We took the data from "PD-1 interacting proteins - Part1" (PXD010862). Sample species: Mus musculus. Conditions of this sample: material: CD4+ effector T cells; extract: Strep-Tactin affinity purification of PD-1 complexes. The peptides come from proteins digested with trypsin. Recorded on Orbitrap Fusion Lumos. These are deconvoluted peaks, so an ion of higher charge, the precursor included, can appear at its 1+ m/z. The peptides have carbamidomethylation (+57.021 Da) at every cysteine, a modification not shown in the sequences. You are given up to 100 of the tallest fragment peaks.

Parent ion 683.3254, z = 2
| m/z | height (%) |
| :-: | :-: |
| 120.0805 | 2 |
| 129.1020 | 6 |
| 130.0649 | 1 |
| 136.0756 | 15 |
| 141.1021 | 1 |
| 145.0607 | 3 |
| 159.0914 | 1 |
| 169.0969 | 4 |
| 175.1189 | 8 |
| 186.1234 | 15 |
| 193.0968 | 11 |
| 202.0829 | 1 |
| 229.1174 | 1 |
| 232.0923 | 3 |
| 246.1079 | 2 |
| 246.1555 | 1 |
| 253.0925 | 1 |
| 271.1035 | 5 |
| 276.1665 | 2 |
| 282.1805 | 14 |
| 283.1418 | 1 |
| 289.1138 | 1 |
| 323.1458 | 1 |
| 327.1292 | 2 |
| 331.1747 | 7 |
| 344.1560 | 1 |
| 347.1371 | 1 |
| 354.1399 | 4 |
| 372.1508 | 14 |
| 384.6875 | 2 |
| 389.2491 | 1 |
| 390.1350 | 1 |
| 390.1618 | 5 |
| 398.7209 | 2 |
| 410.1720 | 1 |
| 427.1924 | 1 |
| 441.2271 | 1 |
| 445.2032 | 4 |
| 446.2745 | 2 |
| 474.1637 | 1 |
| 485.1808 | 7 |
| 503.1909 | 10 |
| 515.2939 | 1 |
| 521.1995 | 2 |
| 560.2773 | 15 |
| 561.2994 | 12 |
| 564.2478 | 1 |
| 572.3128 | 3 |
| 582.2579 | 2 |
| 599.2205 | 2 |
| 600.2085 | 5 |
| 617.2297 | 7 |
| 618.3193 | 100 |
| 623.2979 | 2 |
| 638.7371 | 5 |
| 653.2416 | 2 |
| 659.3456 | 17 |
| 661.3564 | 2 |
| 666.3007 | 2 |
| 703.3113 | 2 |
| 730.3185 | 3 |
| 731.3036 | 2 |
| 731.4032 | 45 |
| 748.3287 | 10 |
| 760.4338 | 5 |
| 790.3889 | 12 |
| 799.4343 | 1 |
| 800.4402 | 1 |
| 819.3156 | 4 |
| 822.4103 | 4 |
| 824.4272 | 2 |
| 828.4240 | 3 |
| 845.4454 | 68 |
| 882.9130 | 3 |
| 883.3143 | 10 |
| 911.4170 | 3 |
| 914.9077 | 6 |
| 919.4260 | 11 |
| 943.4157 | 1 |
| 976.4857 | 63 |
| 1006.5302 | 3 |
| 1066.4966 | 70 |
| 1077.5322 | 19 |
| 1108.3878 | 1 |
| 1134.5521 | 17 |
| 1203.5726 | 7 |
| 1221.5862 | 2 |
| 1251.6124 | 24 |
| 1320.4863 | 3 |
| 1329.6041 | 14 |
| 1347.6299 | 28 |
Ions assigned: 145.0607 b2 | 175.1189 y1 | 202.0829 internal-GSG | 229.1174 internal-S[Formyl]L | 232.0923 b3 | 246.1079 internal-SGT | 271.1035 b4-H2O | 276.1665 y2 | 289.1138 b4 | 347.1371 internal-TMN | 372.1508 b5-H2O | 389.2491 y3 | 390.1618 b5 | 503.1909 b6-H2O | 521.1995 b6 | 561.2994 y5 | 617.2297 b7-H2O | 618.3193 y6 | 730.3185 b8-H2O | 731.3036 b8-NH3 | 731.4032 y7 | 748.3287 b8 | 828.4240 y8-NH3 | 845.4454 y8 | 976.4857 y9 | 1077.5322 y10 | 1134.5521 y11 | 1203.5726 y12-H2O | 1221.5862 y12
Proposed peptide: SGSGTMNLGGS[Formyl]LTR
P(correct): 0.85
Next best: -
Calculated monoisotopic mass: 1364.6354 Da | Backbone bonds with an ion: 11 of 13 | Source protein: F-actin-capping protein subunit beta (Capzb, P47757) | Species: Mus musculus | Neutral mass: 1364.636 Da